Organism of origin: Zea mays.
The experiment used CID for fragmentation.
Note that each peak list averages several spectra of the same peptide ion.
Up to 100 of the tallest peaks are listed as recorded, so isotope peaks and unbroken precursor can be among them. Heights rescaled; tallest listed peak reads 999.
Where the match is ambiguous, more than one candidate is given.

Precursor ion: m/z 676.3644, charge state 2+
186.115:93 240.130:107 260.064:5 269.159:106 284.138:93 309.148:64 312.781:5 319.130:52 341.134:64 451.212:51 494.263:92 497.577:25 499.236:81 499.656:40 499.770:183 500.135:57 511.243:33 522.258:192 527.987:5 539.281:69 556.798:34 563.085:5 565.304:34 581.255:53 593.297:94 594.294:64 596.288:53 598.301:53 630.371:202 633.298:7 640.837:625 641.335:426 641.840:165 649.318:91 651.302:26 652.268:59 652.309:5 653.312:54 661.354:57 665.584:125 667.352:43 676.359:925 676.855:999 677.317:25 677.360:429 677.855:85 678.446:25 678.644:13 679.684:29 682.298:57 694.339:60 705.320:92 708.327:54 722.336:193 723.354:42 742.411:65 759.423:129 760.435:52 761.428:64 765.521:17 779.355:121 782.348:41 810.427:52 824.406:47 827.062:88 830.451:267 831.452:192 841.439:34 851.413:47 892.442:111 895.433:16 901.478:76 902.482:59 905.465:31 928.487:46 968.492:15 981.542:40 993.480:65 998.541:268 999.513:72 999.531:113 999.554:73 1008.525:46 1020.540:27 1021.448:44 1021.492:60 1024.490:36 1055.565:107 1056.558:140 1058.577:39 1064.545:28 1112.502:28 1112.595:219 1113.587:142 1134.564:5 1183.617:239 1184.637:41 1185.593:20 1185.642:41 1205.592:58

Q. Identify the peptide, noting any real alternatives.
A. APAGGPAAEGLEIAK - 0.99

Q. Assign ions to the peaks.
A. {"240.130": "b3", "451.212": "b6", "494.263": "a7", "499.770": "y10++", "522.258": "b7", "539.281": "int. PAAEGL", "556.798": "y12++", "565.304": "a8", "593.297": "b8", "594.294": "b8 iso1", "630.371": "y6", "640.837": "y14++", "641.335": "y14++ iso1", "641.840": "y14++ iso2", "667.352": "precursor-H2O++", "676.359": "precursor++", "676.855": "precursor++ iso1", "677.360": "precursor++ iso2", "677.855": "precursor++ iso3", "694.339": "a9", "722.336": "b9", "759.423": "y7", "760.435": "y7 iso1", "779.355": "b10", "830.451": "y8", "831.452": "y8 iso1", "892.442": "b11", "901.478": "y9", "902.482": "y9 iso1", "993.480": "a12", "998.541": "y10", "999.531": "y10 iso1", "999.554": "y10 iso1", "1021.492": "b12", "1055.565": "y11", "1056.558": "y11 iso1", "1112.595": "y12", "1113.587": "y12 iso1", "1134.564": "b13", "1183.617": "y13", "1184.637": "y13 iso1", "1185.642": "y13 iso2", "1205.592": "b14"}

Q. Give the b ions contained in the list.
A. b3, b6, b7, b8, b9, b10, b11, b12, b13 and b14.

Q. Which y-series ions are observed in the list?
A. y6, y7, y8, y9, y10, y11, y12, y13 and y14.